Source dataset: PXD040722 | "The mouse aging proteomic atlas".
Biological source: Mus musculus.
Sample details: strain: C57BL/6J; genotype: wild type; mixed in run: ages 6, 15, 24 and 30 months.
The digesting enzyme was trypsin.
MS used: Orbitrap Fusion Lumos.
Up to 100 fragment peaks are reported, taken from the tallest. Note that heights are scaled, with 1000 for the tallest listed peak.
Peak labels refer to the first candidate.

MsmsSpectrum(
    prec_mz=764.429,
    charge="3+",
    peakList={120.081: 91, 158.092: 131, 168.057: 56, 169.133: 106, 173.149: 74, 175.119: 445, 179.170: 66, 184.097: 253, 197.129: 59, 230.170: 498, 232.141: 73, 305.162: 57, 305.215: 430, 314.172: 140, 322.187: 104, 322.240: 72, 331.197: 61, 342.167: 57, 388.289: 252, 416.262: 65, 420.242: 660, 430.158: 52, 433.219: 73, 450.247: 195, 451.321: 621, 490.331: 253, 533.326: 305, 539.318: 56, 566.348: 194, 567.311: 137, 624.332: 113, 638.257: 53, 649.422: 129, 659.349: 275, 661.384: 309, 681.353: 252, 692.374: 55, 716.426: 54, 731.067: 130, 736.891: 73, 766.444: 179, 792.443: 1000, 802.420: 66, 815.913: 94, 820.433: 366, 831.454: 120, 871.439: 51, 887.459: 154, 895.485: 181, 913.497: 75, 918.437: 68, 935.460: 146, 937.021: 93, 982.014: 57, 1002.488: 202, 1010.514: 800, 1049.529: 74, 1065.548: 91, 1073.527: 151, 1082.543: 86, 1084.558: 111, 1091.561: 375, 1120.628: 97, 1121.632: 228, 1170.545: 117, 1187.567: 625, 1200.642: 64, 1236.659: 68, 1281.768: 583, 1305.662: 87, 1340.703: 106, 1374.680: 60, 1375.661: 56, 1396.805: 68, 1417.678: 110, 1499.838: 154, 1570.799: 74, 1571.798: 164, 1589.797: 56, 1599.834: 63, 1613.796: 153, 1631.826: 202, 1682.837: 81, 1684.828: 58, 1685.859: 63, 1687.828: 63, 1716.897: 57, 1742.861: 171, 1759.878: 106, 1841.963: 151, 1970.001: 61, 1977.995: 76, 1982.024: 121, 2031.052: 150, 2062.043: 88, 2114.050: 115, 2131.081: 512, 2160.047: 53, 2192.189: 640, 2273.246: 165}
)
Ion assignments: 451.321: y1 +K[TMTpro], 566.348: y2 +D, 792.443: y4 +PE, 1281.768: y6 +GK[TMTpro], 1396.805: y7 +N[Deamidated], 420.242: b1 +[TMTpro]-D, 567.311: b2 +F, 624.332: b3 +G, 681.353: b4 +G, 895.485: b6 +IT, 1010.514: b7 +N[Deamidated], 1499.838: b9 +GK[TMTpro], 1049.529: b8-H2O, 539.318: a2, 716.426: int(GK[TMTpro]PE), 120.081: immonium F, 305.215: whole tag
Possible sequences:
#1 [TMTpro]-DFGGITN[Deamidated]GK[TMTpro]PEDK[TMTpro] (confidence 0.99)
PTMs: a TMTpro tag on the N-terminus, deamidation on N7, a TMTpro tag on K9 and a TMTpro tag on K13 | Elemental formula: C83[13C]21H166N18[15N]6O32 | Cleavages seen: 9 of 12 | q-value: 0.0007 | Species: Mus musculus